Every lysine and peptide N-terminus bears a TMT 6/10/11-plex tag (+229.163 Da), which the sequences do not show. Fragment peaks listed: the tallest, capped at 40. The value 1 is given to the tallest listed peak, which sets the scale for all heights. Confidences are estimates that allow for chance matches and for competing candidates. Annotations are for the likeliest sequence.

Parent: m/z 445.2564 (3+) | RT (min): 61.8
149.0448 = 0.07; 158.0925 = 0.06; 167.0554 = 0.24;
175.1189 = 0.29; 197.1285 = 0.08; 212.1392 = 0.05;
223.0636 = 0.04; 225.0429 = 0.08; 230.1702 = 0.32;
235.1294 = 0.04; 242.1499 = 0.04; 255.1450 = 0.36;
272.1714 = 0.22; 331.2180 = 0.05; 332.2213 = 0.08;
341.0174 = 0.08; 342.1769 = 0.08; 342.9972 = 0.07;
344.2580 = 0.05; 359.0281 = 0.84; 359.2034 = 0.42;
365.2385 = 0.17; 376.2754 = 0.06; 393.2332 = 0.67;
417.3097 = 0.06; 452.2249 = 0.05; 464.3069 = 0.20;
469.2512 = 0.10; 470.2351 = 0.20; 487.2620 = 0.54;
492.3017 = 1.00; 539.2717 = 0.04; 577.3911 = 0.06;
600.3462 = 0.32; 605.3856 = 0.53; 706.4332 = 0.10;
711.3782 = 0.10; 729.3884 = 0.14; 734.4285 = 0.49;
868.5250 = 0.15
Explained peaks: b(1) at 359.20, cleaved tag at 230.17, b(2)-H2O at 470.24, y(1) at 376.28, a(1) at 331.22
Top hit: EEELIDK
Assignment confidence: 35%
Close rivals: EEELLDK (prob. 35%); EQELTQK (prob. 5%)
Precursor neutral mass: 1332.747 Da

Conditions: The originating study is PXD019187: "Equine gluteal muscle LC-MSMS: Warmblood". The sample was prepared from Equus caballus. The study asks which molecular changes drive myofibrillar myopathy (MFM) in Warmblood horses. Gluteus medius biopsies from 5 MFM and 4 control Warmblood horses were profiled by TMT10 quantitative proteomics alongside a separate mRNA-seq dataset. Experimental condition: strain: Warmblood; material: gluteus medius muscle; mixed groups: myofibrillar myopathy and control horses in one TMT10 set; extract: RIPA buffer protein extract, tryptic peptides. Protease: trypsin. The mass spectrometer used for acquisition was Q Exactive HF.